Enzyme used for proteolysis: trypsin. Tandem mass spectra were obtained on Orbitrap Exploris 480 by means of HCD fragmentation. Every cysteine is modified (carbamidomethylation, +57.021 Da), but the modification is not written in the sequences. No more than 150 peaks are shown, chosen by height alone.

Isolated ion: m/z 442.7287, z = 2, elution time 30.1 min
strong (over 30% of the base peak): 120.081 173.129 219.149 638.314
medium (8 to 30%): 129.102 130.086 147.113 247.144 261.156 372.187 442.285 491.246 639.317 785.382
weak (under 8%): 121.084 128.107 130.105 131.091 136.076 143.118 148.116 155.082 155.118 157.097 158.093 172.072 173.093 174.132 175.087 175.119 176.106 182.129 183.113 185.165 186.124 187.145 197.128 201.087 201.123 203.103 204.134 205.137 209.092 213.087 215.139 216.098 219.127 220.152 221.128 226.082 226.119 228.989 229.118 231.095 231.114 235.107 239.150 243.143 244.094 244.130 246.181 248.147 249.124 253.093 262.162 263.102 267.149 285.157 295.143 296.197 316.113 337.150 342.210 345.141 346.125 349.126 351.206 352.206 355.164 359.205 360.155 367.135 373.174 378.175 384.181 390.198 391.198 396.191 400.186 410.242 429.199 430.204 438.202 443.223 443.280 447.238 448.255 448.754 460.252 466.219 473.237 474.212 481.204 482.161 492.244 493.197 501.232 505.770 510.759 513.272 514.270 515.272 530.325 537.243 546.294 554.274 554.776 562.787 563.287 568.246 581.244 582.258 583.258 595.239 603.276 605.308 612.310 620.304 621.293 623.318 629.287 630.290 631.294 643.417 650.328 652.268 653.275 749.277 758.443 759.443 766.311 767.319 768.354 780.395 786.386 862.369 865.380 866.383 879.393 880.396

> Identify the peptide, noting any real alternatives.
1) VFFTENK (very strong)

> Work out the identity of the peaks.
imm. F 120.081
a2 219.149
y5 638.314
y1-H2O 129.102
y2 261.156
y4 491.246
y1 147.113
y6 785.382
y1-NH3 130.086
b2 247.144
y5 isotope 639.317
y3-H2O 372.187
y2-NH3 244.130
imm. F isotope 121.084
y3 390.198
y5-H2O 620.304
y6 isotope 786.386
internal FF-CO 267.149
a2 isotope 220.152
internal FT 249.124
internal FF 295.143
internal FT-CO 221.128
internal FT-H2O 231.114
y5-NH3 621.293
y3-NH3 373.174
y2-H2O 243.143
internal TEN 345.141
y1-H2O isotope 130.105
internal EN 244.094
internal FFT 396.191
internal TE 231.095
y2 isotope 262.162
y6-NH3 768.354
y4-H2O 473.237
internal TE-H2O 213.087
y1-NH3 isotope 131.091
b2 isotope 248.147
y1 isotope 148.116
internal EN-H2O 226.082
y3 isotope 391.198
internal EN-CO 216.098
internal TE-CO 203.103

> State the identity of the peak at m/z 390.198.
The signal at m/z 390.198 corresponds to y3, namely the last 3 residues (ENK), charge 1+.

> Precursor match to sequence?
theoretical_mz=442.7293; error=-1.3 ppm.

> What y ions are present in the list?
y1, y2, y3, y4, y5 and y6.